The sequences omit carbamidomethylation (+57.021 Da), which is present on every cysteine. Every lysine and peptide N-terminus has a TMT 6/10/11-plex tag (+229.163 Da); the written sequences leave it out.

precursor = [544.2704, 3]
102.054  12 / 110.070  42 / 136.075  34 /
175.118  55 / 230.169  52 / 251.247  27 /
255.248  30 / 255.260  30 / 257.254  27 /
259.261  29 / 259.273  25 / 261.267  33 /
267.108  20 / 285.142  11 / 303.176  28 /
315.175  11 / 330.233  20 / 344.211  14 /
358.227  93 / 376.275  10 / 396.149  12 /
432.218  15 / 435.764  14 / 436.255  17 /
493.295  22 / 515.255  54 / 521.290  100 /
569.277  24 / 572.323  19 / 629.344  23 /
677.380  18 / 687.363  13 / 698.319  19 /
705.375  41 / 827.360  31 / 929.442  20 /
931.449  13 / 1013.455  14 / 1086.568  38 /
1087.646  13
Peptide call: QYPSVEEHEQR
How sure: 99%
PTMs: only the fixed ones; Molecular formula: C67[13C]4H108N19[15N]O24; Precursor error: -3.4 ppm; Matched intensity: 60%; Backbone bonds with an ion: 10 of 10; Protein: Counting factor associated protein D (MGAL_10B055148, A0A8B6BSD4); Position in protein: 255-265; Organism: Mytilus galloprovincialis; Order not fixed by the main ion series: none
Assignments:
  175.118 y1
  303.176 y2
  432.218 y3
  569.277 y4
  285.142 y4²⁺
  698.319 y5
  827.360 y6
  1013.455 y8
  358.227 b1
  521.290 b2
  705.375 b4
  687.363 b4-H2O
  330.233 a1
  493.295 a2
  677.380 a4
  267.108 EH internal
  396.149 EEH internal
  102.054 imm. E
  110.070 imm. H
  136.075 imm. Y
  230.169 tag ion

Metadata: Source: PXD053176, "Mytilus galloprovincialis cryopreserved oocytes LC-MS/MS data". This sample is of Mytilus galloprovincialis origin. The sample: material: oocytes; multiplexed conditions: seawater control, DMSO 1.5 M, ethylene glycol 1.5 M, each cryoprotectant with flash freezing or monitored slow freezing; fraction: 1. Protein digestion was performed with trypsin. Instrument used: LTQ Orbitrap Elite.